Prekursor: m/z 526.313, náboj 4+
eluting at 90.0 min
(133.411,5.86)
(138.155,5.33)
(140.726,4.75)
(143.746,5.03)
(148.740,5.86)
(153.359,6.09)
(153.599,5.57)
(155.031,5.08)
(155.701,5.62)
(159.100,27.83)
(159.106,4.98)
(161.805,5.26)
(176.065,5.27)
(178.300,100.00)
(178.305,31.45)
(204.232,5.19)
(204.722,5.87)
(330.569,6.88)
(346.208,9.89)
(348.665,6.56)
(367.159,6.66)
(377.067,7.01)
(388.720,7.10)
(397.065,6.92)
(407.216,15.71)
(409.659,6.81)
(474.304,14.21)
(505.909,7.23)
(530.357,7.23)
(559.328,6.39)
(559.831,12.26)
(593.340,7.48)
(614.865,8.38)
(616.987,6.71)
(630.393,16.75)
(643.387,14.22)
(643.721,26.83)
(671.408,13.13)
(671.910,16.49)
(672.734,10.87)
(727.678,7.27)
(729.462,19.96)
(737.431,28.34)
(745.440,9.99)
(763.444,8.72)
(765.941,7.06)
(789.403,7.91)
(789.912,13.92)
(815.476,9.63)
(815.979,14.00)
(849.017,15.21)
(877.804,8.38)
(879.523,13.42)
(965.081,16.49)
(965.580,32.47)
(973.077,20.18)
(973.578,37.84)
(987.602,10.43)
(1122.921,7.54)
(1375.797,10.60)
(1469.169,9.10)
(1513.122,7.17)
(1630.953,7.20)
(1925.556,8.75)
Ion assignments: z(1) (159.10), z(3) (407.22), z(10)++ (559.33), z(13)++ (737.43), z(14)++ (765.94), z(15)++ (815.48), z(16)++ (879.52), z(18)+++ (643.39), c(4) (346.21), c(5) (474.30), c(7) (630.39), c(8) (729.46), c(12)++ (614.87), c(13)++ (671.41), c(17)++ (849.02), c(19)++ (973.08), z(5)+H (593.34), z(7)+H (763.44), z(12)+H (1375.80), z(15)+H (1630.95), z(18)+++ M+1 (643.72), c(13)++ M+1 (671.91), z(15)++ M+1 (815.98), c(19)++ M+1 (973.58)
Suggested sequence: ASLGKVGVKEELLAVGKFTR [0.99]
Chemical formula: C95H164N26O27; Calculated monoisotopic mass: 2101.2259 Da; Explained intensity: 46%; Bond coverage: 11 of 19; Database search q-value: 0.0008; Residues whose order the peaks leave open: A1-S2, L3-G4, K9-E10, E11-L12, A14-K17, F18-T19

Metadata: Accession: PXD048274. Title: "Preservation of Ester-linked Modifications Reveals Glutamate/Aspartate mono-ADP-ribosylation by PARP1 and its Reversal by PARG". The sample was taken from Homo sapiens. HPF1KO U2OS cells, 2 mM H2O2 10 min; whole cell or nuclear soluble lysate; acidic Arg-C Ultra digestion (pH 5, 3 h); anti-mono-ADPr peptide IP; Orbitrap Fusion Lumos with FAIMS, adenine-ion-triggered HCD or ETD fragmentation. Sample details: strain: U2OS; material: cells; genotype: HPF1 knockout; treatment: hydrogen peroxide; dose: 2 mM; time: 10 min; extract: nuclear soluble fraction, mono-ADP-ribose peptide enrichment. Proteins were cut into peptides with trypsin. MS/MS on Orbitrap Fusion Lumos, fragmentation by ETD.